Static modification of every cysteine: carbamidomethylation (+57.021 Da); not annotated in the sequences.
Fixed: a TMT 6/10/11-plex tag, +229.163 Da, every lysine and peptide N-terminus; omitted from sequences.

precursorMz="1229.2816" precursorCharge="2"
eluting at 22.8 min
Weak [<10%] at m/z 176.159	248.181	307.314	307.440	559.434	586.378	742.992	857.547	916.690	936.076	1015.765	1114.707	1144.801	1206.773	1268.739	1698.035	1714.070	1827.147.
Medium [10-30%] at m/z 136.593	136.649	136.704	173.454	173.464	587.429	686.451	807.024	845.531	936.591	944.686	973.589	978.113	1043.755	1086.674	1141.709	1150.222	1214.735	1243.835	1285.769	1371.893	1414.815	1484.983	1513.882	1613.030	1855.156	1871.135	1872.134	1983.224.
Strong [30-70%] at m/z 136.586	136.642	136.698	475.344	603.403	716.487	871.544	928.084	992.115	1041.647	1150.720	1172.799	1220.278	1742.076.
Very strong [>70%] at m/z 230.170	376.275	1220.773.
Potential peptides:
1) KKVEAQLQELQVK, near certain, 99%
Chemical formula: C100[13C]16H201N23[15N]4O29
Matched intensity: 74%
Bond coverage: 12 of 12
From protein: Myosin-9 (MYH9, P35579)
Residues: 1248-1260
Taxon: Homo sapiens
Order not fixed by the main ion series: none
Peak identities: 376.275 (y1), 475.344 (y2), 603.403 (y3), 716.487 (y4), 845.531 (y5), 973.589 (y6), 1086.674 (y7), 1214.735 (y8), 1285.769 (y9), 1414.815 (y10), 1513.882 (y11), 1871.135 (y12), 936.076 (y12++), 587.429 (b1), 944.686 (b2), 1043.755 (b3), 1172.799 (b4), 1243.835 (b5), 1371.893 (b6), 686.451 (b6++), 1484.983 (b7), 742.992 (b7++), 1613.030 (b8), 807.024 (b8++), 1742.076 (b9), 871.544 (b9++), 1855.156 (b10), 928.084 (b10++), 1983.224 (b11), 992.115 (b11++), 1041.647 (b12++), 586.378 (y3-NH3), 1268.739 (y9-NH3), 559.434 (a1), 916.690 (a2), 1015.765 (a3), 1144.801 (a4), 1220.278 (p-H2O++), 1220.773 (p-NH3++), 230.170 (cleaved tag), 1872.134 (y12 isotope)

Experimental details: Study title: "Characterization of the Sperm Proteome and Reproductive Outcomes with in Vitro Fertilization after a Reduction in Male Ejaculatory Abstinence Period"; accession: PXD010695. Sample: Homo sapiens. The sample: material: sperm from semen; clinical group: normal. The digestion used trypsin. Recorded with HCD fragmentation (instrument: Orbitrap Fusion).